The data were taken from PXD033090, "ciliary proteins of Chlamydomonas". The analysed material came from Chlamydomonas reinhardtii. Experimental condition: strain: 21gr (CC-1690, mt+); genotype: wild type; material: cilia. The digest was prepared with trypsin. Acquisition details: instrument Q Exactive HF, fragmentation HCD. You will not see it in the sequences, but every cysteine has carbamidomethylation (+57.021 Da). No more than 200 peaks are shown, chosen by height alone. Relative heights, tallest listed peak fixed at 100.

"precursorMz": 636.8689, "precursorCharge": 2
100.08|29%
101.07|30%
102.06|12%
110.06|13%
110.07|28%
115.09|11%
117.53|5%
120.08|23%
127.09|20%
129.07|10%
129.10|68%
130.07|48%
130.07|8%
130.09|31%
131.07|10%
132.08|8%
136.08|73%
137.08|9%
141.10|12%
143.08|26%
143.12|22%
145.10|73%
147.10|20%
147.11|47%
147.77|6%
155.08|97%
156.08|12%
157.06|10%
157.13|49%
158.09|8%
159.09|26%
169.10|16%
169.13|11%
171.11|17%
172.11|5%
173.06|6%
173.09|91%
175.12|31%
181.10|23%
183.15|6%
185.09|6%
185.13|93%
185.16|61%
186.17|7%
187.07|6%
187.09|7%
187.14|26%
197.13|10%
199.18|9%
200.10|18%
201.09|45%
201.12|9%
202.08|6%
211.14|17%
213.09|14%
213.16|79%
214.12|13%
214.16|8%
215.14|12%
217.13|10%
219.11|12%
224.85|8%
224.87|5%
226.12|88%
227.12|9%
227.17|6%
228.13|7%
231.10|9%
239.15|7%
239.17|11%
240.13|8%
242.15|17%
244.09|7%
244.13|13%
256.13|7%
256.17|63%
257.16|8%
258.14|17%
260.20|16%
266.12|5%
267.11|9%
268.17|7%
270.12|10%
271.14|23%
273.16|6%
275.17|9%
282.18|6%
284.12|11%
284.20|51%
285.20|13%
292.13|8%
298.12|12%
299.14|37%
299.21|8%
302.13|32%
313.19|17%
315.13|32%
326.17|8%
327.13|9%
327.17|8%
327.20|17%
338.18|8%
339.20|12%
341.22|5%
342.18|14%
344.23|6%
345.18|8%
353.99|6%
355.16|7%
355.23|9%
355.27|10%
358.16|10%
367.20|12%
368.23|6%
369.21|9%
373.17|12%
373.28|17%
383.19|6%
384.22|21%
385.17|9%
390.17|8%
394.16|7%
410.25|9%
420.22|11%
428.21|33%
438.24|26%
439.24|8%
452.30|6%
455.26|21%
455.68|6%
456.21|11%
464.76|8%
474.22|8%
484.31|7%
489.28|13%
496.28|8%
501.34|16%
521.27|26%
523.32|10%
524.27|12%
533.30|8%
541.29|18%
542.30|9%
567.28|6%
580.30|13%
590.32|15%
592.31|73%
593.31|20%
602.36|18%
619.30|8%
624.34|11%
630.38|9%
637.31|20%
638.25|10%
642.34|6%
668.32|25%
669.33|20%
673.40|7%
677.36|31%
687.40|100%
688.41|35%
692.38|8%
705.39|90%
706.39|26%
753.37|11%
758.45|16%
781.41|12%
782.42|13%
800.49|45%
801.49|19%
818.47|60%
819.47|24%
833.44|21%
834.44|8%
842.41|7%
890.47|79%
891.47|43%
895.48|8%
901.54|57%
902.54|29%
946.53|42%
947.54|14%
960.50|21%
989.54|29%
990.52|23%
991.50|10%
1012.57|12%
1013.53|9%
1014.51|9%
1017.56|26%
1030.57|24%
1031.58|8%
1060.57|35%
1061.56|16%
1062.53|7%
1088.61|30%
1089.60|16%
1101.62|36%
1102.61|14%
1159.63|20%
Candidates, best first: {"IAAAQLLATTSGR": "very strong"}
Elemental formula: C54H97N17O18; Error: +2.7 ppm; Bond coverage: 9 of 12; Measured neutral mass: 1271.723 Da
Labelled peaks:
Imm-Q 101.07
a2 157.13
y1-NH3 158.09
y1 175.12
b2 185.13
internal-AAA 214.12
b3 256.17
internal-AAQ 271.14
a4 299.21
internal-AQL 313.19
b4 327.20
internal-AAAQ 342.18
internal-QLL 355.23
internal-AAQL 384.22
y4 420.22
b5 455.26
y9-H2O++ 464.76
y5 521.27
y6 592.31
y6 isotope 593.31
y7 705.39
y7 isotope 706.39
y8 818.47
y8 isotope 819.47
y9 946.53
y9 isotope 947.54
y10 1017.56
y11 1088.61
y11 isotope 1089.60
Apparently also in the isolation window: ATAETIGEQLIK (2+), giving y1 147.11, b2 173.09, b3 244.13, y2 260.20, b4 373.17, y3 373.28, b5 474.22, y4 501.34, y5 630.38, y6 687.40, y7 800.49, y8 901.54, b10 1014.51, y10 1101.62